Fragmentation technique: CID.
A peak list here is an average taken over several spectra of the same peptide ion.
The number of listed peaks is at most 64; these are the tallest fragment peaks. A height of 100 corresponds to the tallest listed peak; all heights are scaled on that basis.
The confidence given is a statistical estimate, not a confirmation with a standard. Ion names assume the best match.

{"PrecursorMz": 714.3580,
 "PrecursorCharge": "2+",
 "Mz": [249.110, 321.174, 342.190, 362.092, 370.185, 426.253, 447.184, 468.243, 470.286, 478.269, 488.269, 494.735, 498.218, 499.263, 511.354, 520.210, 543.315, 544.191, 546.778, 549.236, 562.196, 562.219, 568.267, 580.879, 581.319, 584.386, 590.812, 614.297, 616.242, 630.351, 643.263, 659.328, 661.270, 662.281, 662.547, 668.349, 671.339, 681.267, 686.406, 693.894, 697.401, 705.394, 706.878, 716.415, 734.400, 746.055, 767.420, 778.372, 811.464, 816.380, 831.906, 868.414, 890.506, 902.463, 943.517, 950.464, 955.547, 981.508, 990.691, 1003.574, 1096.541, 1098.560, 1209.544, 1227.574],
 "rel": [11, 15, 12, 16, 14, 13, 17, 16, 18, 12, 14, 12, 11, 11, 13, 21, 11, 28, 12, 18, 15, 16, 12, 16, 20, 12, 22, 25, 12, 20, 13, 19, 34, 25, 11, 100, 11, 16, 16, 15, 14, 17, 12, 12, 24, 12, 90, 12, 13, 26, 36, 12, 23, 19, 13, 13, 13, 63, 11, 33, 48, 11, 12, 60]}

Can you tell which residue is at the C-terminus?
K, lysine.

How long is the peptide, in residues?
Residues: 13.

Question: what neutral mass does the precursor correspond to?
1426.701 Da. Working: subtract the proton mass 1.00728 from the m/z, then multiply by 2.

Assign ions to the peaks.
{"321.174": "y3 +SSK", "468.243": "y4 +F", "581.319": "y5 +L", "668.349": "y6 +S", "767.420": "y7 +V", "981.508": "y9 +DV", "1096.541": "y10 +D", "1227.574": "y11 +M", "614.297": "y11²⁺", "447.184": "b4", "562.219": "b5 +D", "661.270": "b6 +V", "1209.544": "y11-H2O", "544.191": "b5-H2O", "643.263": "b6-H2O", "362.092": "int MDD", "662.281": "b6+i"}

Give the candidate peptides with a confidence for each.
1. SLMDDVVSLFSSK: confident

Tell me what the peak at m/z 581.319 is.
The peak at m/z 581.319 is y5: the last 5 residues (LFSSK), charge 1+.

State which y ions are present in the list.
y3, y4, y5, y6, y7, y9, y10 and y11.

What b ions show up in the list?
b4, b5 and b6.

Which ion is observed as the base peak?
That peak, m/z 668.349, is y6: the last 6 residues (SLFSSK), charge 1+.